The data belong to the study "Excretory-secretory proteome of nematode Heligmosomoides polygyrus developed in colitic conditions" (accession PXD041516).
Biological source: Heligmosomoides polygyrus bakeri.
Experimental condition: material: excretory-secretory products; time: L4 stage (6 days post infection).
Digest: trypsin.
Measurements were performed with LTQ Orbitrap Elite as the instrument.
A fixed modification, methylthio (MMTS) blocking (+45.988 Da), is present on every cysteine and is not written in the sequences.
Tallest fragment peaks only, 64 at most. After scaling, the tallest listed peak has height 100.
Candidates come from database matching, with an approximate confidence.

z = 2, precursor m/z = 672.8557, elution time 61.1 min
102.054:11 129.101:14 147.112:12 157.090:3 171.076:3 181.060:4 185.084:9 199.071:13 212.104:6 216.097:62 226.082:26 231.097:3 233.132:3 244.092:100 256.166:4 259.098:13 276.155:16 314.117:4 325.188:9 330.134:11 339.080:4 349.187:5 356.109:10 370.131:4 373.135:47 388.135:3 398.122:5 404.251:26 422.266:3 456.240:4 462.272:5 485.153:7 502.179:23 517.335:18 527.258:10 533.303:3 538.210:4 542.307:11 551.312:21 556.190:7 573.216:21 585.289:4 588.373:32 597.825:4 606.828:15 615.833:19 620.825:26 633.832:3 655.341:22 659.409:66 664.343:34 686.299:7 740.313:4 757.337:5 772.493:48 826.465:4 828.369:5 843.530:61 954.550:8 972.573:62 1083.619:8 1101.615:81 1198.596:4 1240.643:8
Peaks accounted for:
* 147.112 = y1
* 276.155 = y2
* 404.251 = y3
* 517.335 = y4
* 588.373 = y5
* 659.409 = y6
* 772.493 = y7
* 843.530 = y8
* 422.266 = y8 2+
* 972.573 = y9
* 1101.615 = y10
* 551.312 = y10 2+
* 615.833 = y11 2+
* 244.092 = b2
* 373.135 = b3
* 502.179 = b4
* 573.216 = b5
* 686.299 = b6
* 757.337 = b7
* 828.369 = b8
* 1198.596 = b11
* 129.101 = y1-H2O
* 542.307 = y10-H2O 2+
* 606.828 = y11-H2O 2+
* 226.082 = b2-H2O
* 356.109 = b3-NH3
* 485.153 = b4-NH3
* 556.190 = b5-NH3
* 740.313 = b7-NH3
* 216.097 = a2
* 664.343 = prec-NH3 2+
* 256.166 = int ALA
* 388.135 = int EEE
* 102.054 = imm E
Peptide matches:
1. NEEEALAALKEK	firm
Modified residues: none
Theoretical neutral mass: 1343.6933 Da
Precursor error: +2.7 ppm
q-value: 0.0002
Measured neutral mass: 1343.697 Da
Order taken from the database: none